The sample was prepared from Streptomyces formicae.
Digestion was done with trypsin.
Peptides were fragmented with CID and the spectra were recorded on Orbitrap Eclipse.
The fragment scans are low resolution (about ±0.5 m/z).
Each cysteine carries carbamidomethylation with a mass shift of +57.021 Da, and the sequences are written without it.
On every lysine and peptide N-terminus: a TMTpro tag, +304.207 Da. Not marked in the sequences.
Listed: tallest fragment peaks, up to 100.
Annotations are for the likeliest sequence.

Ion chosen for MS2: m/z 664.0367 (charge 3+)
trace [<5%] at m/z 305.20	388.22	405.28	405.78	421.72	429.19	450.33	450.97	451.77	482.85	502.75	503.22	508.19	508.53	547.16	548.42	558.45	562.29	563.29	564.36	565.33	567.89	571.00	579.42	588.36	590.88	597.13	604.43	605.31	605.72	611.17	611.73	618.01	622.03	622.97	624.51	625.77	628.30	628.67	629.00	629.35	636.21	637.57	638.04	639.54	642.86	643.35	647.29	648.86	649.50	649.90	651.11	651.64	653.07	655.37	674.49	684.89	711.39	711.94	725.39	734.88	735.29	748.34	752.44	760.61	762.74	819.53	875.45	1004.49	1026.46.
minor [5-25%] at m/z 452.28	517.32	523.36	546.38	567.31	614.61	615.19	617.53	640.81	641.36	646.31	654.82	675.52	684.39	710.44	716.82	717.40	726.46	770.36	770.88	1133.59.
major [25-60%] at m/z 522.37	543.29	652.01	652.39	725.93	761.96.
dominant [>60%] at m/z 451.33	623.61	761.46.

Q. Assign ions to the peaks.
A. 623.61 (y3); 761.46 (b12-H2O++); 451.33 (y1); 522.37 (y2); 725.93 (b11-H2O++); 640.81 (b9++); 567.31 (b8++); 770.36 (b12++); 1133.59 (b8); 675.52 (b10-H2O++); 710.44 (y4); 523.36 (y2 isotope); 546.38 (b3); 875.45 (b6); 624.51 (y3 isotope); 405.28 (a2); 711.39 (y4 isotope)

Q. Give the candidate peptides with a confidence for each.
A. {"AGILTDEEFSTAK": 0.98}

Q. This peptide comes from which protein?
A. Tat pathway signal sequence domain protein (KY5_2926, A0A291Q935), residues 274 to 286.

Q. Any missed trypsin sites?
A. Count: 0.